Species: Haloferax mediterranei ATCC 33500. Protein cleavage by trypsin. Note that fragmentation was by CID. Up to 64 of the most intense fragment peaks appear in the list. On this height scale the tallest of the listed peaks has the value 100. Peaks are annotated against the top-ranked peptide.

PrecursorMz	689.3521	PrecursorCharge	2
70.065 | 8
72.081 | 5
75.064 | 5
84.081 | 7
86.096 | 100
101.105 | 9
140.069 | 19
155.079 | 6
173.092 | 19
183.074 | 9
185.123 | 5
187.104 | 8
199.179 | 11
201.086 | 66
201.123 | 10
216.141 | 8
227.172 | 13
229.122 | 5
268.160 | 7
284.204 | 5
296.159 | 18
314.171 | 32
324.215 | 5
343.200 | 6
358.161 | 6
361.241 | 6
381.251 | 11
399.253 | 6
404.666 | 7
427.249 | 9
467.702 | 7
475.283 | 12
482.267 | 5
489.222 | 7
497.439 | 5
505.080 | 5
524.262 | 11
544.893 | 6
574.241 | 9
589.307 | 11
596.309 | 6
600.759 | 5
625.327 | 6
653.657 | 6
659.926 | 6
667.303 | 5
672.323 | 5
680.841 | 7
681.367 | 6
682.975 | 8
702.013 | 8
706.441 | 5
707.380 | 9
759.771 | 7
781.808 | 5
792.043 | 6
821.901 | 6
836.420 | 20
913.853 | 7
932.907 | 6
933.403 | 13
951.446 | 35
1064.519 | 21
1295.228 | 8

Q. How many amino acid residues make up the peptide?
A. 12 residues long.

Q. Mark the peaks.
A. 361.241 is y_3 +TLK; 475.283 is y_4 +N; 707.380 is y_6 +TM; 836.420 is y_7 +E; 951.446 is y_8 +D; 1064.519 is y_9 +I; 589.307 is y_10^2+ +I; 201.086 is b_2 +EA; 314.171 is b_3 +I; 427.249 is b_4 +I; 467.702 is y_8-NH3^2+; 183.074 is b_2-H2O; 296.159 is b_3-H2O; 524.262 is b_5-H2O; 173.092 is a_2; 680.841 is precursor-NH3^2+; 199.179 is int. II-CO; 227.172 is int. II; 358.161 is int. IDE; 84.081 is Imm-K-NH3; 86.096 is Imm-L/I; 101.105 is Imm-K

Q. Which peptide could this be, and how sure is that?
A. EAIIDETMNTLK (confident)

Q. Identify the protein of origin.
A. DNA-directed RNA polymerase subunit Rpo1C (rpoA'', I3R1G3), residues 300 to 311.

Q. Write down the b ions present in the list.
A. b2, b3 and b4.

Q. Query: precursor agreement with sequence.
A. The error is +2.8 ppm relative to the theoretical m/z of 689.3501.